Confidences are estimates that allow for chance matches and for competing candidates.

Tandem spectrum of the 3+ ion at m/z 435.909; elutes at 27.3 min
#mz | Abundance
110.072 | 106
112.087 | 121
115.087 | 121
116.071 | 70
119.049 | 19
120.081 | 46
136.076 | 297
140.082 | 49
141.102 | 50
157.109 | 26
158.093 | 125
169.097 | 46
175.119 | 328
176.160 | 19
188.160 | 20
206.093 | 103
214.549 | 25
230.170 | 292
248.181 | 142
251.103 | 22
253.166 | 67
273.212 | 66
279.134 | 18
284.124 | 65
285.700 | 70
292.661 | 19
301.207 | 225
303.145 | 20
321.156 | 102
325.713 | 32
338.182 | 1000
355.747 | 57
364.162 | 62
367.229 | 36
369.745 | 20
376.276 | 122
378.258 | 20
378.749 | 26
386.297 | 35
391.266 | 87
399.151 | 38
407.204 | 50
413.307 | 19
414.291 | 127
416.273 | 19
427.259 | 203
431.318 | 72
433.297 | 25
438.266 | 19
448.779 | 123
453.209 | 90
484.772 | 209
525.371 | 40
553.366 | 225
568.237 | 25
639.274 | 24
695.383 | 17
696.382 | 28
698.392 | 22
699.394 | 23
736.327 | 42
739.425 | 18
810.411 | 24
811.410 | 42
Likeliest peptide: [TMT6plex]-ALRPADN[Deamidated]YR - confident
Theoretical neutral mass: 1304.7040 Da; Bonds covered: 8 of 8; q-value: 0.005
Peak identities: imm. R-NH3 112.087 | imm. Y 136.076 | internal PA-CO 141.102 | y1-H2O 157.109 | y1-NH3 158.093 | internal PA 169.097 | y1 175.119 | intact tag 230.170 | a1 273.212 | internal PAD 284.124 | b3++ 285.700 | b1 301.207 | y2-NH3 321.156 | b4-NH3++ 325.713 | y2 338.182 | b5++ 369.745 | a2 386.297 | internal PADN[Deamidated] 399.151 | b2 414.291 | b6++ 427.259 | y3 453.209 | b7++ 484.772 | b3-NH3 553.366 | y4 568.237 | y5 639.274 | y6 736.327

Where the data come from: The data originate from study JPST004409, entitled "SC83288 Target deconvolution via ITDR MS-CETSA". The sample was prepared from Plasmodium falciparum. Sample details: run type: fraction series; material: live cells; treatment: SC83288 dose series and vehicle (DMSO); thermal challenge temperature: 37 °C; TMT channels: 10-point SC83288 concentration range and DMSO; fraction: 8. Enzyme used for proteolysis: trypsin. Instrument = Q Exactive; fragmentation = HCD.